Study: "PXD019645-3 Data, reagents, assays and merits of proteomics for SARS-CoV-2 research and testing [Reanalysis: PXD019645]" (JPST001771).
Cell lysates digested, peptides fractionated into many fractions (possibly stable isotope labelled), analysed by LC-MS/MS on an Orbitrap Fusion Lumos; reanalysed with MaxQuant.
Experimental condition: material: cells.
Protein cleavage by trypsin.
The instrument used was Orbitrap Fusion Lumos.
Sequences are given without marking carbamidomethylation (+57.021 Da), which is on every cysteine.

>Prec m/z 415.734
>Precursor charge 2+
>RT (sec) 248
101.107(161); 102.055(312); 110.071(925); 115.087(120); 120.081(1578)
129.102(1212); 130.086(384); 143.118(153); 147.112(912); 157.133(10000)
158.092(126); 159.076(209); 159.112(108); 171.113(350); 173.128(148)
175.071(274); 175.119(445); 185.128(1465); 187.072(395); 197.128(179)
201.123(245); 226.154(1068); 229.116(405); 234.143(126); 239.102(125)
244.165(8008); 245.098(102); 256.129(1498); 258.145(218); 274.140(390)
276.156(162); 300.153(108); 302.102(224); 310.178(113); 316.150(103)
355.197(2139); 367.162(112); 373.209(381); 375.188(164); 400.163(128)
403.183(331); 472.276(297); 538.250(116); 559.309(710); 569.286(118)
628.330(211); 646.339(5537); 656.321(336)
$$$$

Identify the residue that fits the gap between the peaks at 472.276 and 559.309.
Gap 87.033: serine (S), residue mass 87.032.

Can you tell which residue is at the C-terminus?
Lysine, K.

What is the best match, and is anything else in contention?
AISSVEPK
Confidence: good, 95%

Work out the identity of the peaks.
mz,ion
147.112,y1
244.165,y2
373.209,y3
472.276,y4
559.309,y5
646.339,y6
185.128,b2
129.102,y1-H2O
130.086,y1-NH3
226.154,y2-H2O
355.197,y3-H2O
628.330,y6-H2O
569.286,b6-H2O
157.133,a2
173.128,int. IS-CO
175.071,int. SS
201.123,int. IS
229.116,int. VE
256.129,int. SSV-H2O
274.140,int. SSV
316.150,int. SVE
403.183,int. SSVE
101.107,immonium K
102.055,immonium E

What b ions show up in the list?
b2.

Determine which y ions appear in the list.
y1, y2, y3, y4, y5 and y6.